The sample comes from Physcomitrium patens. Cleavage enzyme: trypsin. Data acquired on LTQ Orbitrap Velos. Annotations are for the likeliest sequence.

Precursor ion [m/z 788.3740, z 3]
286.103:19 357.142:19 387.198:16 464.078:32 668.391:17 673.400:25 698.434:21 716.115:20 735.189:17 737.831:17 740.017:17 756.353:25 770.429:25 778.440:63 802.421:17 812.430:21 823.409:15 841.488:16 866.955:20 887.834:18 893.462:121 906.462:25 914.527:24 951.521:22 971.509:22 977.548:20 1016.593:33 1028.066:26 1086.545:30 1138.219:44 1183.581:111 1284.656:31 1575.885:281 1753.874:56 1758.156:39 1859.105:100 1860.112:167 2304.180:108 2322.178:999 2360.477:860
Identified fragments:
m/z 1183.581: y11
m/z 1284.656: y12
m/z 1086.545: y10
m/z 971.509: y9
m/z 286.103: b3
m/z 357.142: b4
m/z 387.198: y3
Top hit: (ac)-ADGAYTQTTQTPDGSEVVIPDR
ID confidence: 90%
Lower-ranked matches: none
PTMs: acetylation on the N-terminus | Protein: Uncharacterized protein (LOC112292738, A9SCW6) | Taxon: Physcomitrium patens